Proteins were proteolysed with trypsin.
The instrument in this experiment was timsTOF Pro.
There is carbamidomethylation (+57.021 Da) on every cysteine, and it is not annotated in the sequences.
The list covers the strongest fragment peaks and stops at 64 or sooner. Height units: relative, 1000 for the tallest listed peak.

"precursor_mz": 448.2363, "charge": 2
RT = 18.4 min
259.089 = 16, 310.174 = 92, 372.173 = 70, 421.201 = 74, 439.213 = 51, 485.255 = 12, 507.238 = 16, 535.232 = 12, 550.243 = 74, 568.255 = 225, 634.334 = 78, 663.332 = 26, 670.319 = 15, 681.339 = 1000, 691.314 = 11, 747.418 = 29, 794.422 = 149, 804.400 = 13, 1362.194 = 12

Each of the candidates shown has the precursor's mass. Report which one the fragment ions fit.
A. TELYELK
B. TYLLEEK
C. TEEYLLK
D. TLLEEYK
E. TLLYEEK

D fits best. Matched b and y fragment ions: 2 for A, 1 for B, 1 for C, 5 for D and 3 for E.

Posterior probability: 0.99
Fragment assignments:
internal EE 259.09
y_2 310.17
internal LEE 372.17
y_3-H2O 421.20
y_3 439.21
internal LLEE 485.26
internal LEEY 535.23
y_4-H2O 550.24
y_4 568.26
y_5-H2O 663.33
y_5 681.34
y_6 794.42